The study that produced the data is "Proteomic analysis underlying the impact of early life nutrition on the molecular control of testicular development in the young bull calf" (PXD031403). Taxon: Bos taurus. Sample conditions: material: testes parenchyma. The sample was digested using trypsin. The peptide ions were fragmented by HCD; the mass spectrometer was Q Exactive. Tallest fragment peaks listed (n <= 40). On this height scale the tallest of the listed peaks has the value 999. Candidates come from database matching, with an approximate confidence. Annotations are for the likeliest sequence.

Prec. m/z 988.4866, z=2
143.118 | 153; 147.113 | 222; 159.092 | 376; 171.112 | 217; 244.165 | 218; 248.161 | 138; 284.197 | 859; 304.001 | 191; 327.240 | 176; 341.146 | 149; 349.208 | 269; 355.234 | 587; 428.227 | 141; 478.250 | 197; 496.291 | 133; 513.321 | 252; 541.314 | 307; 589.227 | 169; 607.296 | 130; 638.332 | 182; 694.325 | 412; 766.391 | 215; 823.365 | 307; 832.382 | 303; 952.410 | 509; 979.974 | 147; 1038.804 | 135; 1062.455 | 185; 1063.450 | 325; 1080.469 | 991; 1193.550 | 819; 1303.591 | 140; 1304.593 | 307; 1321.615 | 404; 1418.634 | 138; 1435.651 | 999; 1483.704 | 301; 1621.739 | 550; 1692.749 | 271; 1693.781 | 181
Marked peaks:
- 143.118: a2
- 147.113: y1
- 159.092: imm W
- 171.112: b2
- 248.161: y2
- 284.197: b3
- 327.240: a4
- 349.208: y3
- 355.234: b4
- 478.250: y4
- 513.321: a5
- 541.314: b5
- 607.296: y5
- 638.332: b6-NH3
- 694.325: y6
- 766.391: b7-NH3
- 823.365: y7
- 952.410: y8
- 979.974: precursor-NH3^2
- 1062.455: y9-H2O
- 1063.450: y9-NH3
- 1080.469: y9
- 1193.550: y10
- 1303.591: y11-H2O
- 1304.593: y11-NH3
- 1321.615: y11
- 1418.634: y12-NH3
- 1435.651: y12
- 1621.739: y13
Best candidate: GLLAWNQIQEESEETTK
Reliability: confident
Formula: C85H134N22O32
Monoisotopic mass: 1974.9535 Da
Precursor mass error: +2.6 ppm
Intensity explained: 83%
Cleavages seen: 15 of 16
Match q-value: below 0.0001
From protein: Solute carrier family 23 member 2 (E1BIE9)
Protein positions: 536-552
Precursor neutral mass: 1974.959 Da
Residues the ladder does not order: G1-L2